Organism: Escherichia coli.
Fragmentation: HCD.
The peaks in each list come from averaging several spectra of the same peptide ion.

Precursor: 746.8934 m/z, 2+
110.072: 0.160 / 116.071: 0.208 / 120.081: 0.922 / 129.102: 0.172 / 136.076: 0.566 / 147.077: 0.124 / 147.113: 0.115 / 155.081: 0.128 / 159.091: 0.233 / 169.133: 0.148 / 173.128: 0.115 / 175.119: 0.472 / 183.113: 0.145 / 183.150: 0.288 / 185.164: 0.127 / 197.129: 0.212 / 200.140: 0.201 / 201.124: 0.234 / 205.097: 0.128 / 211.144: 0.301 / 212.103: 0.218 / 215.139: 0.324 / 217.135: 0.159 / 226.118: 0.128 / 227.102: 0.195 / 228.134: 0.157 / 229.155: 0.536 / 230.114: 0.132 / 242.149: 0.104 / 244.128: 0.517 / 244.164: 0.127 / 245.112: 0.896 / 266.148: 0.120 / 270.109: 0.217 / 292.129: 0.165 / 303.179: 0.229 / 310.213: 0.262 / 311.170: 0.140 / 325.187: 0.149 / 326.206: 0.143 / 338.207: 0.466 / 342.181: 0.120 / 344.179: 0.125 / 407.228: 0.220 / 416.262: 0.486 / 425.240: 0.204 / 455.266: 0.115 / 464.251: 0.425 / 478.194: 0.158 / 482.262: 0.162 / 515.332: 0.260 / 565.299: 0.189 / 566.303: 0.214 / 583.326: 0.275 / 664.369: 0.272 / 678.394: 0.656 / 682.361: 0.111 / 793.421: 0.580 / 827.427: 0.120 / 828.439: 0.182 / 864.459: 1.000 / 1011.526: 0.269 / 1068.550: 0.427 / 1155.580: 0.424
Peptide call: E(-18.01)LISGFADYVLQR, near certain
Mods: cyclisation to pyroglutamate on E1
Theoretical neutral mass: 1491.7722 Da
Explained intensity: 53%
Bonds covered: 10 of 12
Protein match: Ribosomal protein uL16 3-hydroxylase (roxA, P27431)
Location: 209-221
Species: Escherichia coli
Order taken from the database: E1-I3
Peak identities:
110.072: 0.160 (?) / 116.071: 0.208 (?) / 120.081: 0.922 (Imm-F) / 129.102: 0.172 (?) / 136.076: 0.566 (Imm-Y) / 147.077: 0.124 (?) / 147.113: 0.115 (?) / 155.081: 0.128 (?) / 159.091: 0.233 (?) / 169.133: 0.148 (?) / 173.128: 0.115 (int IS-CO) / 175.119: 0.472 (y1) / 183.113: 0.145 (int IS-H2O) / 183.150: 0.288 (?) / 185.164: 0.127 (?) / 197.129: 0.212 (a2) / 200.140: 0.201 (?) / 201.124: 0.234 (int IS) / 205.097: 0.128 (int GF) / 211.144: 0.301 (?) / 212.103: 0.218 (?) / 215.139: 0.324 (?) / 217.135: 0.159 (?) / 226.118: 0.128 (?) / 227.102: 0.195 (?) / 228.134: 0.157 (?) / 229.155: 0.536 (?) / 230.114: 0.132 (?) / 242.149: 0.104 (int LQ) / 244.128: 0.517 (?) / 244.164: 0.127 (?) / 245.112: 0.896 (?) / 266.148: 0.120 (?) / 270.109: 0.217 (?) / 292.129: 0.165 (int SGF) / 303.179: 0.229 (y2) / 310.213: 0.262 (a3) / 311.170: 0.140 (?) / 325.187: 0.149 (?) / 326.206: 0.143 (?) / 338.207: 0.466 (b3) / 342.181: 0.120 (?) / 344.179: 0.125 (?) / 407.228: 0.220 (b4-H2O) / 416.262: 0.486 (y3) / 425.240: 0.204 (b4) / 455.266: 0.115 (?) / 464.251: 0.425 (b5-H2O) / 478.194: 0.158 (?) / 482.262: 0.162 (b5) / 515.332: 0.260 (y4) / 565.299: 0.189 (?) / 566.303: 0.214 (?) / 583.326: 0.275 (?) / 664.369: 0.272 (?) / 678.394: 0.656 (y5) / 682.361: 0.111 (b7-H2O) / 793.421: 0.580 (y6) / 827.427: 0.120 (?) / 828.439: 0.182 (?) / 864.459: 1.000 (y7) / 1011.526: 0.269 (y8) / 1068.550: 0.427 (y9) / 1155.580: 0.424 (y10)